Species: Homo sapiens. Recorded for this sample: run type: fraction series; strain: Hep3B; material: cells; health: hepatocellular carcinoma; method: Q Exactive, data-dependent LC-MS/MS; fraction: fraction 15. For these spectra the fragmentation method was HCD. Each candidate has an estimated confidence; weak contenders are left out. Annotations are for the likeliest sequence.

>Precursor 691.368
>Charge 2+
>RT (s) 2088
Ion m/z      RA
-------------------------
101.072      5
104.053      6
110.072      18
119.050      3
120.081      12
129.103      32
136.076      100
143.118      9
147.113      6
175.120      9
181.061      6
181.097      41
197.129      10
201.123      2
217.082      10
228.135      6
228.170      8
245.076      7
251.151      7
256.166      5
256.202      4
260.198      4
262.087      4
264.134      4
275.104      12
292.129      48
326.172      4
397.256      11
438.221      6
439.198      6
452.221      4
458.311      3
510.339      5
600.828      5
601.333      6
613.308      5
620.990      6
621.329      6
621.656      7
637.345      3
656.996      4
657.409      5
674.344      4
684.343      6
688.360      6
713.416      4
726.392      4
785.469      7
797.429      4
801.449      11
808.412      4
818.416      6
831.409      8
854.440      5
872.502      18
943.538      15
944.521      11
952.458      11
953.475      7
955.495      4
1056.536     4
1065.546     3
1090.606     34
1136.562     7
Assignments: 101.072 [imm. Q] | 110.072 [imm. H] | 120.081 [imm. F] | 129.103 [y1-H2O] | 136.076 [imm. Y] | 147.113 [y1] | 251.151 [LH internal] | 260.198 [y2] | 264.134 [a2] | 275.104 [b2-NH3] | 292.129 [b2] | 397.256 [y3] | 439.198 [b3] | 510.339 [y4] | 600.828 [y11-H2O++] | 601.333 [y11-H2O++ isotope] | 657.409 [y5] | 785.469 [y7] | 872.502 [y8] | 943.538 [y9] | 1090.606 [y10]
Leading candidate: YQFASGAFLHIK
ID confidence: 0.99
Formula: C67H96N16O16 | Cleavages seen: 9 of 11 | Protein match: Programmed cell death 6-interacting protein (PDCD6IP, Q8WUM4) | Neutral mass: 1380.721 Da | Order not shown by the fragments: Y1-Q2, G6-A7